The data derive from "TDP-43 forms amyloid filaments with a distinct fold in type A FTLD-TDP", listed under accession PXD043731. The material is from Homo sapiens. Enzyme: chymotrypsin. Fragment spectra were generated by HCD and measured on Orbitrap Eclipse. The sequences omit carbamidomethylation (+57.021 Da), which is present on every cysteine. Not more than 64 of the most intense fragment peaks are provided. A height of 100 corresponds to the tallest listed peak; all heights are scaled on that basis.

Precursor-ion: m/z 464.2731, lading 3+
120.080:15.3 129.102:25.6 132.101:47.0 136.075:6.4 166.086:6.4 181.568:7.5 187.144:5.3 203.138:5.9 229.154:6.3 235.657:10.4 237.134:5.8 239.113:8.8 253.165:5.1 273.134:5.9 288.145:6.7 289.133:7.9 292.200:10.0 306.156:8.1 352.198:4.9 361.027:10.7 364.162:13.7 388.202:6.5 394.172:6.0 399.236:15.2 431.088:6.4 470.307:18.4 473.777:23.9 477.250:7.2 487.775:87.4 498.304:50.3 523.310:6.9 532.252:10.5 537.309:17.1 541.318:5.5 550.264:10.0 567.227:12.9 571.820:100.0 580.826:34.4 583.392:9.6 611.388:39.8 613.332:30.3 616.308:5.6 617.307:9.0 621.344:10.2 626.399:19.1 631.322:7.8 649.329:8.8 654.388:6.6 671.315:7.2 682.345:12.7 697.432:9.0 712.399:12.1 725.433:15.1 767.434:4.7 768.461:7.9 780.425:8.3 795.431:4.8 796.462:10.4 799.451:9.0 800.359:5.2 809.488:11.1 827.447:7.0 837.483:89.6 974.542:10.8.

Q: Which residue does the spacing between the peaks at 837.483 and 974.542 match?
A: Gap of 137.059 observed, consistent with residue mass 137.059 for histidine (H).

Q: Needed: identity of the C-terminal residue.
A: L/I, that is, leucine or isoleucine.

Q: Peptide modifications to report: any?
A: No, none to report.

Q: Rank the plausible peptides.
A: LREVLPEHVSVL
Confidence in the match: secure

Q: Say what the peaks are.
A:
* 132.101 = y1
* 780.425 = y7
* 399.236 = b3
* 498.304 = b4
* 611.388 = b5
* 837.483 = b7
* 974.542 = b8
* 487.775 = b8^2
* 537.309 = b9^2
* 580.826 = b10^2
* 253.165 = b2-17
* 571.820 = b10-18^2
* 470.307 = a4
* 583.392 = a5
* 809.488 = a7
* 237.134 = internal HV
* 364.162 = internal PEH
* 550.264 = internal PEHVS
* 649.329 = internal PEHVSV

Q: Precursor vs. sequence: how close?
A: Calculated m/z 464.2733 implies an error of -0.4 ppm.

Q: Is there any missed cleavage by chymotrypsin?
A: 1, C-terminal to L1.

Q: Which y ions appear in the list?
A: y1 and y7.